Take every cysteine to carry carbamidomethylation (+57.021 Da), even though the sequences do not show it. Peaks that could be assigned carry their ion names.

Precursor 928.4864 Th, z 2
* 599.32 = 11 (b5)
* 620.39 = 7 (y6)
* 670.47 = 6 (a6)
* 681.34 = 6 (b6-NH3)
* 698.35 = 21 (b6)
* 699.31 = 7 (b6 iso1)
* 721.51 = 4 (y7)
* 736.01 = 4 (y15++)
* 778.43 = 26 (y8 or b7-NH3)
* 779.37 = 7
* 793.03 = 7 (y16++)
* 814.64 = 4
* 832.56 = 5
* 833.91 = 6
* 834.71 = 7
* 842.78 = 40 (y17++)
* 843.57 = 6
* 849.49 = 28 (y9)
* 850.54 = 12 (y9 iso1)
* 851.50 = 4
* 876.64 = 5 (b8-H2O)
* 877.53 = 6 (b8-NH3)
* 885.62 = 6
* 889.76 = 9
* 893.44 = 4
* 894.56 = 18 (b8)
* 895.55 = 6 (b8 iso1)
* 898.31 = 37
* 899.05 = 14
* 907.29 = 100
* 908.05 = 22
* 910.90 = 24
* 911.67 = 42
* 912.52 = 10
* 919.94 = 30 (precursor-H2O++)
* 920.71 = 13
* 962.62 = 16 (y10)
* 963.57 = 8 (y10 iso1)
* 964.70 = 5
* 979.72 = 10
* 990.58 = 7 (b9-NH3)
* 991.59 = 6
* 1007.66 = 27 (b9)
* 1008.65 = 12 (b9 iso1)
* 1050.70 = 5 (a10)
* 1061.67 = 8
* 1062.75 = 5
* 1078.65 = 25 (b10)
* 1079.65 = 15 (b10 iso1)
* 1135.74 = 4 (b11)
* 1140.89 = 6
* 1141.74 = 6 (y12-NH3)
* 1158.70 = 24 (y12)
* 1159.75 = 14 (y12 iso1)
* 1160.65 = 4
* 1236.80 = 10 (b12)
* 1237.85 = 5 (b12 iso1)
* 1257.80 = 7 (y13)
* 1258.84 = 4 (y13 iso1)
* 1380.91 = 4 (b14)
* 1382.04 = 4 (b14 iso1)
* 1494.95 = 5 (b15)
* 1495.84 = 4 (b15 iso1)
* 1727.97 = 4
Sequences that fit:
* (carb)-EVNGRVPVIAGTGSNNTK (0.85)
Calculated monoisotopic mass: 1854.9548 Da
Precursor error: +1.9 ppm
Explained intensity: 55%
Cleavages seen: 12 of 17
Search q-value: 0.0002
Protein: 4-hydroxy-tetrahydrodipicolinate synthase (dapA, Q04796)
Neutral mass: 1854.958 Da

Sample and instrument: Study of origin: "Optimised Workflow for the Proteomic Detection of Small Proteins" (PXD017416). The sample was prepared from Bacillus subtilis subsp. subtilis str. 168. The sample: strain: 168 trp+; material: cells; extract: Lys-C digest; method: LTQ Orbitrap Elite, CID. Fragmentation by CID. Expect fragment mass errors of up to 0.5 m/z.